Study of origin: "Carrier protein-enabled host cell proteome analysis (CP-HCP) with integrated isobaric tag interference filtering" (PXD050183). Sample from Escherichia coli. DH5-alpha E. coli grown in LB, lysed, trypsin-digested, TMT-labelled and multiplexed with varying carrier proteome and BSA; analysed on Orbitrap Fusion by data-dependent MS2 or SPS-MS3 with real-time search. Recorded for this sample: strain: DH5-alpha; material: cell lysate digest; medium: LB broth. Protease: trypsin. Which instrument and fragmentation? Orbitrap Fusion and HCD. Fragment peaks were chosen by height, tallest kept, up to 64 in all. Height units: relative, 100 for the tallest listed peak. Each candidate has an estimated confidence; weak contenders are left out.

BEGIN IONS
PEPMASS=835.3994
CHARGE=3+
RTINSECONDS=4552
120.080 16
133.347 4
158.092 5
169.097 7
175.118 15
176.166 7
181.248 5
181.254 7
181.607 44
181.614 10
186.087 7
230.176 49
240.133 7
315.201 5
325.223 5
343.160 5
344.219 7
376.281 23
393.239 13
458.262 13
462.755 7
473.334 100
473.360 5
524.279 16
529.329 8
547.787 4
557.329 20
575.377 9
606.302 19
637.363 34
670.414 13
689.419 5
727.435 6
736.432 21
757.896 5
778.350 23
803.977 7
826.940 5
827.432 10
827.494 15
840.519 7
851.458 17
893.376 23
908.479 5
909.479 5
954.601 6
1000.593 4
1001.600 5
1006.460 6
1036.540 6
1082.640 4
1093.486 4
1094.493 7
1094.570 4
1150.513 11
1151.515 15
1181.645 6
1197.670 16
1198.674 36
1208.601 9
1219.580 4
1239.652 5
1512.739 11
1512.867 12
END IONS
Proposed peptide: [TMT6plex]-YMLVDGQGNFGSIDGDSAAAMR
Chance of being right: 99%
Calculated mass: 2503.1674 Da
Precursor mass error: +3.6 ppm
Organism: Escherichia coli
Residues the ladder does not order: G8-F10, G15-D16, S17-M21
Peak annotations: 120.08 -> imm(F), 158.09 -> y(1)-NH3, 175.12 -> y(1), 393.24 -> b(1), 524.28 -> b(2), 606.30 -> y(6), 637.36 -> b(3), 736.43 -> b(4), 778.35 -> y(8), 851.46 -> b(5), 893.38 -> y(9), 908.48 -> b(6), 909.48 -> b(6) iso1, 1006.46 -> y(10), 1036.54 -> b(7), 1093.49 -> y(11), 1150.51 -> y(12), 1151.52 -> y(12) iso1